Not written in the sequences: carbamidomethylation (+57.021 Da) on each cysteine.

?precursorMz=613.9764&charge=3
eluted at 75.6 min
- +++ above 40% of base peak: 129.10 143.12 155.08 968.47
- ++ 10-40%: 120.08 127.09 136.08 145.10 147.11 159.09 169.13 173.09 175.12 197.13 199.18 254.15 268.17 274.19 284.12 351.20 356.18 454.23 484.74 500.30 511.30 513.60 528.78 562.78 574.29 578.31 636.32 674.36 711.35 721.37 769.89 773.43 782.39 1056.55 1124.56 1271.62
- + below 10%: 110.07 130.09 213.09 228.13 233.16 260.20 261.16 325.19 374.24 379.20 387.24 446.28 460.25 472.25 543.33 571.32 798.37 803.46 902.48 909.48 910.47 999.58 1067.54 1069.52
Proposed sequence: ATEPGLFGVWAHNGEVR, 99%
Mods: none; Elemental formula: C83H122N24O24; Theoretical neutral mass: 1838.9064 Da; Mass error: +0.5 ppm; Intensity explained: 55%; Backbone bonds with an ion: 13 of 16; Order taken from the database: A1-T2, G5-L6, G14-E15
Interpreted peaks: {"110.07": "imm. H", "120.08": "imm. F", "145.10": "a2", "155.08": "b2-18", "159.09": "imm. W", "173.09": "b2", "175.12": "y1", "233.16": "internal LF-28", "261.16": "internal LF", "268.17": "internal PGL", "274.19": "y2", "284.12": "b3-18", "356.18": "y6^2", "460.25": "y4", "472.25": "internal PGLFG", "484.74": "y8^2", "513.60": "y14^3", "562.78": "y10^2", "571.32": "internal PGLFGV", "574.29": "y5", "636.32": "y11^2", "711.35": "y6", "721.37": "y13^2", "769.89": "y14^2", "782.39": "y7", "968.47": "y8", "1067.54": "y9", "1124.56": "y10", "1271.62": "y11"}

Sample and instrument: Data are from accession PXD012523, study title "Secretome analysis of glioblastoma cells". Source organism: Homo sapiens. The sample: strain: LN308 glioblastoma cell line; material: conditioned medium (secretome); medium: serum-free DMEM; extract: ethanol-precipitated proteins, tryptic digest. The proteins underwent trypsin digestion. Which instrument and fragmentation? Q Exactive and HCD.